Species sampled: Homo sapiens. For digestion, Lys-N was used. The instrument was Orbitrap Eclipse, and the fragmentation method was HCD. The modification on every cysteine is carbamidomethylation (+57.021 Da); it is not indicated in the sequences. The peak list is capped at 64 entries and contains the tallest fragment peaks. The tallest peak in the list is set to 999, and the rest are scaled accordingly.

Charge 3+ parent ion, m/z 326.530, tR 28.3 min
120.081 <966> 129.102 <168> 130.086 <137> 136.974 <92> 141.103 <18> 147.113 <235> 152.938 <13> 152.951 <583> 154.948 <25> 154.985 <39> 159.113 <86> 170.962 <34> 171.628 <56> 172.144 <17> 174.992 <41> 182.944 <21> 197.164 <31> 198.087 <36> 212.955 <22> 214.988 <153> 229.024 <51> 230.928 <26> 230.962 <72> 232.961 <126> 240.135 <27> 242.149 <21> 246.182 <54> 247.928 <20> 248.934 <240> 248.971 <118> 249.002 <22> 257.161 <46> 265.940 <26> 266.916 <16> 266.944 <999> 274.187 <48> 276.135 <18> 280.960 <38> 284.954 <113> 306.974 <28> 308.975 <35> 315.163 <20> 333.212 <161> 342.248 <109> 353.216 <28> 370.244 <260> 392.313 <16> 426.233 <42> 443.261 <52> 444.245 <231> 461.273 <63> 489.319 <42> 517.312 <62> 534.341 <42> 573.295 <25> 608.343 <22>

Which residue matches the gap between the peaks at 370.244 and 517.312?
The difference is 147.068, which corresponds to phenylalanine (F), residue mass 147.068.

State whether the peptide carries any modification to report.
Modifications to report: none.

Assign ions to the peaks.
120.08  b(3)-H2O 2+
129.10  y(1)-H2O
130.09  y(1)-NH3
147.11  y(1)
172.14  a(2)
240.14  b(3)-NH3
242.15  internal-AGI
246.18  y(2)
257.16  b(3)
315.16  internal-QSV
333.21  y(3)
342.25  a(4)
353.22  b(4)-NH3
370.24  b(4)
443.26  y(4)-H2O
444.25  y(4)-NH3
461.27  y(4)
489.32  a(5)
517.31  b(5)
608.34  y(5)

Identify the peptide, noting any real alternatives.
KAGIFQSVK (0.99)